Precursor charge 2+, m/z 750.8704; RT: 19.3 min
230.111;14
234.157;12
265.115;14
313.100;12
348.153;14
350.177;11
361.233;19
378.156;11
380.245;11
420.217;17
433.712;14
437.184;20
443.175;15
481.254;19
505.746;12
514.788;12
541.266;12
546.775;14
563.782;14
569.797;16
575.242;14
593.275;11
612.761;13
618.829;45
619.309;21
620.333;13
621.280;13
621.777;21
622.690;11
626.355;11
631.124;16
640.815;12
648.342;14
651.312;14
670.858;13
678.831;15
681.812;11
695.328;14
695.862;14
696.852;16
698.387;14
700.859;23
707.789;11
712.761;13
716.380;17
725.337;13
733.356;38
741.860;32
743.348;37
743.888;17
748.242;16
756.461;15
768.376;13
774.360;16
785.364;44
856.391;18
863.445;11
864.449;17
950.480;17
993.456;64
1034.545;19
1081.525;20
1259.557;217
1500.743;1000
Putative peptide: LKHEHAFSMWSK
Confidence: 0.99
Calculated monoisotopic mass: 1499.7344 Da; Explained intensity: 68%; Observed mass: 1499.726 Da; Residues the ladder does not order: L1-K2, H3-E4, W10-K12
Peak labels: b6-NH3²⁺ = 350.18, b3-H2O = 361.23, y3 = 420.22, internal AFSM = 437.18, b9²⁺ = 541.27, y5-NH3 = 621.28, y10-NH3²⁺ = 621.78, b6 = 716.38, precursor-H2O²⁺ = 741.86, y6 = 785.36, y7 = 856.39, b7 = 863.45, b8 = 950.48, y8 = 993.46, b9 = 1081.53, y10 = 1259.56, precursor = 1500.74

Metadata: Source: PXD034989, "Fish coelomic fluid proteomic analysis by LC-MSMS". Peptides were generated by digestion with trypsin. Data were collected on timsTOF Pro.